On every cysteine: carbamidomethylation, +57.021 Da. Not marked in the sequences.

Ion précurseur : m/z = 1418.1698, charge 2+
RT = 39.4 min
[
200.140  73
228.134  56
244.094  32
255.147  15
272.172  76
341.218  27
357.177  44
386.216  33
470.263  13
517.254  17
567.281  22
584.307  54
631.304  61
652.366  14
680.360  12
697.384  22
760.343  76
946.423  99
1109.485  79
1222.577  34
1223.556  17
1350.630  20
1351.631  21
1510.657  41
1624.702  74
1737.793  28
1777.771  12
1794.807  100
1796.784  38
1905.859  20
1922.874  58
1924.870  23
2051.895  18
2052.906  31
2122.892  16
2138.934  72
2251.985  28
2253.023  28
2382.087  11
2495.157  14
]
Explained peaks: a2 200.140; b2 228.134; internal NE 244.094; y2-NH3 255.147; y2 272.172; b3 341.218; internal INE 357.177; y3 386.216; internal IINE 470.263; y4 517.254; b5-NH3 567.281; b5 584.307; y5 631.304; b6-NH3 680.360; b6 697.384; y6 760.343; y7 946.423; y8 1109.485; y9 1222.577; y10 1350.630; y10 iso1 1351.631; y11 1510.657; y12 1624.702; y13 1737.793; y14-NH3 1777.771; y14 1794.807; y15-NH3 1905.859; y15 1922.874; y16 2051.895; y16 iso1 2052.906; y17 2138.934; y18 2251.985; y20 2495.157
Match: NIINELSEQGLNCQLYWENMNPR [98%]
Mods: only the fixed ones
Calculated mass: 2834.3116 Da
Mass error: +4.7 ppm
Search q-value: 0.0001
Order taken from the database: N1-I2, N4-E5, P22-R23

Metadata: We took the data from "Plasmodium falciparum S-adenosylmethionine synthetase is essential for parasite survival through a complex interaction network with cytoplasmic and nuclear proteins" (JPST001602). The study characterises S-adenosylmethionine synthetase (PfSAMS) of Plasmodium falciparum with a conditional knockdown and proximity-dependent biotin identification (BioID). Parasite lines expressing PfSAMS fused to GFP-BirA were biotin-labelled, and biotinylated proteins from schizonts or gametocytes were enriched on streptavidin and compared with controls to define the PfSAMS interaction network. The protein sample was treated with trypsin for digestion. Fragmented using HCD.